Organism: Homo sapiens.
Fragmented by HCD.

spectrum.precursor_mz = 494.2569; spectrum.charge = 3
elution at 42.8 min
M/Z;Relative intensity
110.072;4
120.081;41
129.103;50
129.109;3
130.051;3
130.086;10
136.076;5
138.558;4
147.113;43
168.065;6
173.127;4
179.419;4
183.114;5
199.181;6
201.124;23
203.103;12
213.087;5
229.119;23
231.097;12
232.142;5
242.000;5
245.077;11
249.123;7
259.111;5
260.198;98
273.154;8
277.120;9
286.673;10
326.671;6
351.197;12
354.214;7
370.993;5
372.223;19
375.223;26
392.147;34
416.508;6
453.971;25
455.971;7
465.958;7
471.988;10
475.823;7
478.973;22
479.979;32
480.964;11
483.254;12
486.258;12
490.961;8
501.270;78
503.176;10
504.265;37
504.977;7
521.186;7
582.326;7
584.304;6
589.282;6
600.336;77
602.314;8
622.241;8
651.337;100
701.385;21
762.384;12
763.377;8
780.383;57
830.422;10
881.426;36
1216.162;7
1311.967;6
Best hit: (carb)-TKVEVTEFEDIK
Confidence: high
Close rivals: none
PTMs: carbamylation on the N-terminus
Molecular formula: C65H105N15O24
Error: +2.1 ppm
Intensity explained: 77%
Protein match: Protein SETSIP (SETSIP, P0DME0)
Position in protein: 121-132
Protein's organism: Homo sapiens
Neutral mass: 1479.749 Da
Order taken from the database: T1-K2
Fragment matches:
  651.337 y5
  260.198 y2
  501.270 b4
  600.336 b5
  780.383 y6
  129.103 y1-H2O
  147.113 y1
  120.081 immonium F
  504.265 y4
  881.426 y7
  392.147 int. FED
  375.223 y3
  201.124 int. VT
  229.119 int. VE
  701.385 b6
  372.223 b3
  203.103 int. TE-CO
  231.097 int. TE
  351.197 b6++
  486.258 y4-H2O
  483.254 b4-H2O
  245.077 int. ED
  130.086 y1-NH3
  830.422 b7
  277.120 int. EF
  273.154 b2
  249.123 int. EF-CO
  354.214 b3-H2O
  582.326 b5-H2O
  521.186 int. EFED
  213.087 int. TE-H2O
  183.114 int. VT-H2O
  259.111 int. EF-H2O
  173.127 int. VT-CO